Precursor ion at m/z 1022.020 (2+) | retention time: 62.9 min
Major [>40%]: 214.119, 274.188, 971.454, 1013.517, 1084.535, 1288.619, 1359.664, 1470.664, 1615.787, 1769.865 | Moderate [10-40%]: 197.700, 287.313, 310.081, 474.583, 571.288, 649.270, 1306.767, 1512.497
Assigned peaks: {"b3": 214.119, "y5": 571.288, "y9": 971.454, "precursor-NH3^2": 1013.517, "y10": 1084.535, "y12": 1288.619, "y13": 1359.664, "y16": 1615.787}
Putative IDs:
1. AAALTGAQAGFLTNGQHTDAK | fairly confident, 90%
Intensity explained: 52%
Protein's organism: Bacillus atrophaeus
Order not fixed by the main ion series: L4-T5, G6-Q8, G10-F11, T13-Q16, H17-K21

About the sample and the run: Source species: Bacillus atrophaeus ATCC 9372. Sample conditions: strain: ATCC 9372; material: spores; extract: SDS-PAGE single band, trypsin digest. Protease for the digest: trypsin. Source instrument: Q Exactive HF.